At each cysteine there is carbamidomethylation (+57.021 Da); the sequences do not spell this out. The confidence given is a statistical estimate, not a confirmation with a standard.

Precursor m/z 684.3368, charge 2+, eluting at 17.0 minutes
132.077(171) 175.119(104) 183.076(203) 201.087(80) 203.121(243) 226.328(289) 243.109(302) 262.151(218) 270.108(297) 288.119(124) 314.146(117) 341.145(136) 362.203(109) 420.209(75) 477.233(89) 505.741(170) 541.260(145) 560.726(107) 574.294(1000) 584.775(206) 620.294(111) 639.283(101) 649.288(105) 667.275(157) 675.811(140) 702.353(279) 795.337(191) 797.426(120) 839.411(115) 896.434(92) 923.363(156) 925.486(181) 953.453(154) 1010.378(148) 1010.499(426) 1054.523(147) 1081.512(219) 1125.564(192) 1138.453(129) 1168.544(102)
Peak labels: 362.203 -> y4, 797.426 -> y9, 925.486 -> y11, 1054.523 -> y12, 1125.564 -> y13, 243.109 -> b2, 314.146 -> b3
Proposed sequence: NQAEGAGAAHVSAGK
P(correct): 0.90
PTMs: none | Calculated mass: 1366.6589 Da | Error: +0.1 ppm | Explained intensity: 16% | Bonds covered: 5 of 14 | Measured neutral mass: 1366.659 Da

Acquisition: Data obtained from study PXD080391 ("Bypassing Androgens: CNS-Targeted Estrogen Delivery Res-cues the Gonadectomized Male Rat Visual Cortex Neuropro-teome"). This sample is of Rattus norvegicus origin. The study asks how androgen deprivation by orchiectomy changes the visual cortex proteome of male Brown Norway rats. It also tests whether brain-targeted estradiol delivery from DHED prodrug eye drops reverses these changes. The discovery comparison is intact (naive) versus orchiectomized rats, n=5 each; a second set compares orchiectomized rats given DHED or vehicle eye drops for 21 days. Recorded for this sample: strain: Brown Norway; material: visual cortex. The enzyme used for digestion was trypsin. The mass spectrometer was Orbitrap Exploris 480.